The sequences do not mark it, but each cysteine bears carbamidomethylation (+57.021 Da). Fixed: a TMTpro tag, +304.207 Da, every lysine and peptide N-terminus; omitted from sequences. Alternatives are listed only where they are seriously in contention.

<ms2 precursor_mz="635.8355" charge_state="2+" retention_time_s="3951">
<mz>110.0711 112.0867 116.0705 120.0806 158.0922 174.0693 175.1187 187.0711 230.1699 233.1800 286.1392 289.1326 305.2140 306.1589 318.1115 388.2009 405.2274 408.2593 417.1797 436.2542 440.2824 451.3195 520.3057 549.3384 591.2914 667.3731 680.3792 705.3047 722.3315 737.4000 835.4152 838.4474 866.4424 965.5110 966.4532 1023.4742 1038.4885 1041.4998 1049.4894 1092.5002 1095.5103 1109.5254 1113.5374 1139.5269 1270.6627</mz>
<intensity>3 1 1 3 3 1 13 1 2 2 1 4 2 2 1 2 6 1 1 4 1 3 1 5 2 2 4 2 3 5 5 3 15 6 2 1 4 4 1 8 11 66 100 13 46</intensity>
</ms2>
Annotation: 175.1187 is y_1 +R; 306.1589 is y_2 +M; 405.2274 is y_3 +V; 591.2914 is y_5 +GE; 722.3315 is y_6 +M; 835.4152 is y_7 +L; 436.2542 is b_1 +M; 549.3384 is b_2 +L; 680.3792 is b_3 +M; 737.4000 is b_4 +G; 866.4424 is b_5 +E; 965.5110 is b_6 +V; 158.0922 is y_1-NH3; 289.1326 is y_2-NH3; 388.2009 is y_3-NH3; 705.3047 is y_6-NH3; 408.2593 is a_1; 838.4474 is a_5; 1270.6627 is precursor; 286.1392 is int GEV; 318.1115 is int MGE; 417.1797 is int MGEV; 112.0867 is Imm-R-NH3; 305.2140 is intact tag
ID: MLMGEVMR - firm, 99%
Elemental formula: C47[13C]7H96N12[15N]2O14S3 | Share of listed intensity explained: 37% | Bond coverage: 7 of 7 | Protein's organism: Rattus norvegicus | Observed mass: 1269.656 Da | Residues the ladder does not order: none

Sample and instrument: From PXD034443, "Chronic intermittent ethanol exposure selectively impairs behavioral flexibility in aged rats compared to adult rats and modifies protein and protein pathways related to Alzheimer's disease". Taxonomy: Rattus norvegicus. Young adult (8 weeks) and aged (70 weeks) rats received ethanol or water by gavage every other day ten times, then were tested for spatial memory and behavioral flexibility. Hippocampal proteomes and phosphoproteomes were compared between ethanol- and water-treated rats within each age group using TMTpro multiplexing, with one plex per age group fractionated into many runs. Conditions of this sample: material: hippocampus; time: aged (70 weeks old at start); tmt mix: ethanol gavage and water gavage rats; fraction: 11. The proteins underwent trypsin digestion. Acquisition was done on Q Exactive HF.